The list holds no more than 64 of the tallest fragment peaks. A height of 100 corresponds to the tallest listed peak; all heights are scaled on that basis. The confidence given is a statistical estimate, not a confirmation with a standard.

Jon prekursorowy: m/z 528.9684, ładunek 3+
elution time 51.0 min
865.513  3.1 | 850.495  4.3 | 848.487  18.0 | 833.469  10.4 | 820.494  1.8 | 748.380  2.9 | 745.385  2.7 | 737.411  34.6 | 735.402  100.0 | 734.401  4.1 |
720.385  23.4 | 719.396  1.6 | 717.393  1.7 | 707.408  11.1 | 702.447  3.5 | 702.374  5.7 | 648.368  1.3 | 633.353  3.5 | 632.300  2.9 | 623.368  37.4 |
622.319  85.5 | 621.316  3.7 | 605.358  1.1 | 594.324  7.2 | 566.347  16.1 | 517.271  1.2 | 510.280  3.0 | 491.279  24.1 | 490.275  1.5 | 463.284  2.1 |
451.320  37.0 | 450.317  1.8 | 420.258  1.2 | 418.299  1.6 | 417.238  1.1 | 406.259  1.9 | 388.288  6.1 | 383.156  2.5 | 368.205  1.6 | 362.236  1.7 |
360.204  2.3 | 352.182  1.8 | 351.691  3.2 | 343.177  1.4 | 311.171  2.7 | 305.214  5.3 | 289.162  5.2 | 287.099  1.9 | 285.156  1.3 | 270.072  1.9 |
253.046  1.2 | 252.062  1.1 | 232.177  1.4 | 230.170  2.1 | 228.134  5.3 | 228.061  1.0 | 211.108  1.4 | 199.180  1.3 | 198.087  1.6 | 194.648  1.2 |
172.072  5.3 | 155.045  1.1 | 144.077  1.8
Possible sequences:
* [+304.2071]-GEMLLNGDK[+304.2071] [99%]
Mods: a TMTpro tag on the N-terminus and a TMTpro tag on K9
Elemental formula: C56[13C]14H119N13[15N]4O21S
Theoretical neutral mass: 1583.8838 Da
Share of listed intensity explained: 84%
Bonds covered: 8 of 8
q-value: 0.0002
Protein: Queuosine 5'-phosphate N-glycosylase/hydrolase (QNG1, G3X8U3)
Species: Mus musculus
Precursor neutral mass: 1583.883 Da
Order not fixed by the main ion series: none
Marked peaks:
865.513  3.1 = none | 850.495  4.3 = y5 | 848.487  18.0 = b5 | 833.469  10.4 = y5-NH3 | 820.494  1.8 = a5 | 748.380  2.9 = none | 745.385  2.7 = none | 737.411  34.6 = y4 | 735.402  100.0 = b4 | 734.401  4.1 = none |
720.385  23.4 = y4-NH3 | 719.396  1.6 = y4-H2O | 717.393  1.7 = b4-H2O | 707.408  11.1 = a4 | 702.447  3.5 = none | 702.374  5.7 = none | 648.368  1.3 = none | 633.353  3.5 = none | 632.300  2.9 = none | 623.368  37.4 = y3 |
622.319  85.5 = b3 | 621.316  3.7 = none | 605.358  1.1 = y3-H2O | 594.324  7.2 = a3 | 566.347  16.1 = y2 | 517.271  1.2 = none | 510.280  3.0 = none | 491.279  24.1 = b2 | 490.275  1.5 = none | 463.284  2.1 = a2 |
451.320  37.0 = y1 | 450.317  1.8 = none | 420.258  1.2 = none | 418.299  1.6 = none | 417.238  1.1 = y5-NH3^2 | 406.259  1.9 = none | 388.288  6.1 = none | 383.156  2.5 = none | 368.205  1.6 = none | 362.236  1.7 = b1 |
360.204  2.3 = y4-H2O^2 | 352.182  1.8 = none | 351.691  3.2 = none | 343.177  1.4 = none | 311.171  2.7 = none | 305.214  5.3 = cleaved tag | 289.162  5.2 = none | 287.099  1.9 = internal NGD | 285.156  1.3 = internal LNG | 270.072  1.9 = none |
253.046  1.2 = none | 252.062  1.1 = none | 232.177  1.4 = none | 230.170  2.1 = none | 228.134  5.3 = internal LN | 228.061  1.0 = none | 211.108  1.4 = none | 199.180  1.3 = none | 198.087  1.6 = none | 194.648  1.2 = none |
172.072  5.3 = internal NG | 155.045  1.1 = none | 144.077  1.8 = internal NG-CO

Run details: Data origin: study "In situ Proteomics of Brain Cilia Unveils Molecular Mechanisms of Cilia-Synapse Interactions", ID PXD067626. Organism(s): Mus musculus. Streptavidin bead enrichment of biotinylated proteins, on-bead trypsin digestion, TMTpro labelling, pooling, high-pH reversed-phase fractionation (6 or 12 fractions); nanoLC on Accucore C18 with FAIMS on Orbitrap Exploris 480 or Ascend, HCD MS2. Sample details: extract: streptavidin-enriched biotinylated proteins; fraction: fraction 5. Digested with trypsin. Fragmentation by HCD.